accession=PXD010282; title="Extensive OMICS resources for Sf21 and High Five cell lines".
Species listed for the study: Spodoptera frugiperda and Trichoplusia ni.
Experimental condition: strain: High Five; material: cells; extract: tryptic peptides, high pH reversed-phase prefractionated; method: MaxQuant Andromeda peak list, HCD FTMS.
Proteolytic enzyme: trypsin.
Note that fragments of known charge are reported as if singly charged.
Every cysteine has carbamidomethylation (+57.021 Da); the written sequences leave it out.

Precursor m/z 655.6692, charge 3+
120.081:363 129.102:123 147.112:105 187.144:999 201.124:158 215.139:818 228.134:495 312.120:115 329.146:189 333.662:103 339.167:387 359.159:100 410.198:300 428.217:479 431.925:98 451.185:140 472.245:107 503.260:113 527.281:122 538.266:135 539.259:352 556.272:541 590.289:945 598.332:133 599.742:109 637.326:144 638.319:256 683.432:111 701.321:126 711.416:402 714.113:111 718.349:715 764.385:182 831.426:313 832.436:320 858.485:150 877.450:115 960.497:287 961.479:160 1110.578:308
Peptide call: TLVTFSDIQELQSNNQK
Reliability: confident
Runners-up: none
Mods: none
Molecular formula: C84H137N23O31
Calculated monoisotopic mass: 1963.9851 Da
Matched intensity: 49%
Precursor neutral mass: 1963.986 Da
Residues the ladder does not order: T1-L2, V3-D7, Q9-E10, N14-Q16
Peak labels:
120.081 363 immonium F
129.102 123 y(1)-H2O
147.112 105 y(1)
187.144 999 a(2)
201.124 158 VT internal
215.139 818 b(2)
228.134 495 ?
312.120 115 ?
329.146 189 ?
333.662 103 ?
339.167 387 ?
359.159 100 ?
410.198 300 ?
428.217 479 ?
431.925 98 ?
451.185 140 TFSD internal
472.245 107 ?
503.260 113 y(4)
527.281 122 ?
538.266 135 ?
539.259 352 ?
556.272 541 ?
590.289 945 y(5)
598.332 133 ?
599.742 109 ?
637.326 144 ?
638.319 256 ?
683.432 111 ?
701.321 126 y(6)-NH3
711.416 402 ?
714.113 111 ?
718.349 715 y(6)
764.385 182 b(7)
831.426 313 y(7)
832.436 320 y(7)+i
858.485 150 ?
877.450 115 b(8)
960.497 287 ?
961.479 160 ?
1110.578 308 ?